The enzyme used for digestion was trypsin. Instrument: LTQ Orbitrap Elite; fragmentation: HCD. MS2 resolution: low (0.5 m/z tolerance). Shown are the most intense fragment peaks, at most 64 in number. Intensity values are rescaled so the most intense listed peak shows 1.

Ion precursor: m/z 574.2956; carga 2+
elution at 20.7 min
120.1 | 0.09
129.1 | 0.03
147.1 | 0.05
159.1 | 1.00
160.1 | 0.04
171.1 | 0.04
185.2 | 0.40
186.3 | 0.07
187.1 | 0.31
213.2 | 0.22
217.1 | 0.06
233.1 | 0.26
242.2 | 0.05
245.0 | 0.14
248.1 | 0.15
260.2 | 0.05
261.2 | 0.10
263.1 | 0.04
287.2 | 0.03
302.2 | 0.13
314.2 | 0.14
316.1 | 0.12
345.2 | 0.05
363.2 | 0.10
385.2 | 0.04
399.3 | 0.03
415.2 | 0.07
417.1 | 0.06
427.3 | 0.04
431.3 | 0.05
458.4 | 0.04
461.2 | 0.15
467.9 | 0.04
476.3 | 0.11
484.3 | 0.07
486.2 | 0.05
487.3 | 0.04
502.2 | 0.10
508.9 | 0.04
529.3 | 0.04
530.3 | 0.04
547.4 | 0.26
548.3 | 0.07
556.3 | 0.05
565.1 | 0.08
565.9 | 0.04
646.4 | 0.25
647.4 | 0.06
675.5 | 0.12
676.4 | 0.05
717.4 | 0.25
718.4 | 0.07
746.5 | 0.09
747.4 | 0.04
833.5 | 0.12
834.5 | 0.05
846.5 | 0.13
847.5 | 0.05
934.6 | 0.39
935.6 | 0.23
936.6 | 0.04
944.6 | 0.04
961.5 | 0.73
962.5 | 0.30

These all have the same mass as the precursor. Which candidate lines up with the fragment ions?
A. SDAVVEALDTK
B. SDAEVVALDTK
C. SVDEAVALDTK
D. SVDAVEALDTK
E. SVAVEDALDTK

C (SVDEAVALDTK). How many b and y ions match? 6 for A, 7 for B, 13 for C, 10 for D and 8 for E.

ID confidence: 99%
Peak identities:
mz,ion
147.1,y1+
248.1,y2+
363.2,y3+
476.3,y4+
547.4,y5+
646.4,y6+
717.4,y7+
846.5,y8+
961.5,y9+
187.1,b2+
302.2,b3+
431.3,b4+
502.2,b5+
129.1,y1-H2O+
345.2,y3-H2O+
458.4,y4-H2O+
529.3,y5-H2O+
944.6,y9-NH3+
484.3,b5-H2O+
159.1,a2+
548.3,y5+ isotope
647.4,y6+ isotope
718.4,y7+ isotope
847.5,y8+ isotope
962.5,y9+ isotope